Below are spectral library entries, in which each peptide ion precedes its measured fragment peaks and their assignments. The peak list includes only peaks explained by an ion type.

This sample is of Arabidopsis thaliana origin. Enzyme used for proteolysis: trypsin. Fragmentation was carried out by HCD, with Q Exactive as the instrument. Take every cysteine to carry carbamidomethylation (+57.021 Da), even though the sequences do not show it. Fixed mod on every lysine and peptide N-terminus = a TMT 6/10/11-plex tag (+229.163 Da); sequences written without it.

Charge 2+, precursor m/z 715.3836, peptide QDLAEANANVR
158.092 11 y1-NH3
175.119 55 y1
186.087 14 int AN
230.170 56 cleaved tag
257.161 11 y2-NH3
274.186 11 y2
330.233 25 a1
358.228 40 b1
371.205 14 y3-NH3
459.270 10 y4
473.255 98 b2
558.345 7 a3
573.309 8 y5
586.339 36 b3
644.348 47 y6
657.377 46 b4
706.375 19 precursor-H2O 2+
706.871 42 precursor-NH3 2+
758.425 11 a5
773.392 22 y7
786.419 67 b5
844.427 42 y8
857.454 40 b6
957.510 100 y9
971.495 29 b7
1042.538 20 b8
1072.537 53 y10
1156.578 28 b9
Confidence: 99%

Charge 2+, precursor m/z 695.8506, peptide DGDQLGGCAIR
133.042 11 immonium C(cam)
158.091 8 y1-NH3
175.119 71 y1
230.170 38 cleaved tag
271.175 16 y2-NH3
345.196 38 b1
359.239 9 y3
517.245 100 b3
633.315 27 y6
645.305 51 b4
686.848 17 precursor-H2O 2+
687.342 32 precursor-NH3 2+
746.393 16 y7
758.386 43 b5
815.406 23 b6
857.420 13 y8-NH3
872.426 29 b7
874.457 99 y8
1004.466 14 a8
1032.466 33 b8
1046.502 86 y10
1075.504 12 a9
1103.498 53 b9
Confidence: 99%

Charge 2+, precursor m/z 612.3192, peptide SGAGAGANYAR
136.075 59 immonium Y
158.091 17 y1-NH3
175.119 90 y1
229.129 12 y2-NH3
230.169 63 cleaved tag
246.155 12 y2
289.206 15 a1
317.201 31 b1
374.223 19 b2
392.189 16 y3-NH3
417.267 14 a3
445.256 17 b3
502.283 20 b4
506.231 12 y4-NH3
573.325 31 b5
603.317 25 precursor-H2O 2+
630.338 51 b6
651.324 14 y6
701.381 47 b7
779.375 28 y8
815.421 100 b8
907.439 46 y10
978.484 34 b9
Confidence: 99%

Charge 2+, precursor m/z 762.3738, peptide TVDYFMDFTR
120.080 34 immonium F
136.074 22 immonium Y
175.119 45 y1
230.170 100 cleaved tag
331.217 16 b1
423.232 85 y3
545.313 64 b3
708.369 22 b4
855.442 19 b5
979.433 50 y7
1101.507 43 b7
Confidence: 99%